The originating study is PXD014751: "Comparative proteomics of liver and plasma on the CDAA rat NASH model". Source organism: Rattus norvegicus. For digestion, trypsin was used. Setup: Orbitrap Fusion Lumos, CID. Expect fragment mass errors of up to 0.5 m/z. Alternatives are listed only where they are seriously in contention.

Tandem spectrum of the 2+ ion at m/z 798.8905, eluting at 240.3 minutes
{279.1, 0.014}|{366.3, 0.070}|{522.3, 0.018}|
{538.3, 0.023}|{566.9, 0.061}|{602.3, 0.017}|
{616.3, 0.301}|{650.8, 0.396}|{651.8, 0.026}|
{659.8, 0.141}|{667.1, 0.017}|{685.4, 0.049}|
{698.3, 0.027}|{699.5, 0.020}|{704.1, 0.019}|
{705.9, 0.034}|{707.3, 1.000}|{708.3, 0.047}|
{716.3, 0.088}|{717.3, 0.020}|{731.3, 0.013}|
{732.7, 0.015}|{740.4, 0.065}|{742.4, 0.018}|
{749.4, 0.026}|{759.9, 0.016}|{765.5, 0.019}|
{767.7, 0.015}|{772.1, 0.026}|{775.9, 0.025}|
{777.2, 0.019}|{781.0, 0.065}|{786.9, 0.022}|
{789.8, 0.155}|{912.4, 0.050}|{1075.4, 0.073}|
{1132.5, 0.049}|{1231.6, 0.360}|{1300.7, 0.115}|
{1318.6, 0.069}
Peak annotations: 1231.6 [b8], 789.8 [p-H2O++], 1300.7 [b9-H2O], 1075.4 [b6], 366.3 [y3], 1318.6 [b9], 912.4 [b5], 1132.5 [b7], 685.4 [y6], 279.1 [y2]
Suggested sequence: (tmt)-FYEDQYGVSLF
Est. probability: 0.99
Monoisotopic mass: 1595.7711 Da | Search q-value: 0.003 | Source protein: Protein Niban 2 (Niban2, B4F7E8) | Taxon: Rattus norvegicus | Residues whose order the peaks leave open: F1-Q5, L10-F11